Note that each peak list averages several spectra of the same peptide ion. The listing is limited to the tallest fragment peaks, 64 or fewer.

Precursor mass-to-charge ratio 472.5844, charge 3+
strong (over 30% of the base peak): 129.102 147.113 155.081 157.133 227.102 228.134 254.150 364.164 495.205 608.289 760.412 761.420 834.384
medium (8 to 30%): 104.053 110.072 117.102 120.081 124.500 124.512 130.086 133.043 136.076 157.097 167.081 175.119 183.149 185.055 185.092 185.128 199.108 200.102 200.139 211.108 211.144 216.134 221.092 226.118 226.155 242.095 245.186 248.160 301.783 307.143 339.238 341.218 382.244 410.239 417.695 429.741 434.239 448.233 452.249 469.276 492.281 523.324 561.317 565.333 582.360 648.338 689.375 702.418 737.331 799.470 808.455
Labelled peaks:
  147.11 y1
  307.14 y2
  364.16 y3
  495.21 y4
  608.29 y5
  737.33 y6
  834.38 y7
  417.70 y7²⁺
  216.13 b2
  157.10 b3²⁺
  469.28 b5
  582.36 b6
  808.46 b8
  129.10 y1-H2O
  130.09 y1-NH3
  199.11 b2-NH3
  452.25 b5-NH3
  565.33 b6-NH3
  254.15 internal-PGV
  382.24 internal-KPGV
  104.05 imm. M
  133.04 imm. C(cam)
Assignment: SKPGVLPELMGC[+57.0215]K, 99%
Elemental formula: C61H106N16O18S2 | Calculated mass: 1414.7312 Da | Share of listed intensity explained: 47%

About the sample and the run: Source organism: Escherichia coli. Which fragmentation method? HCD.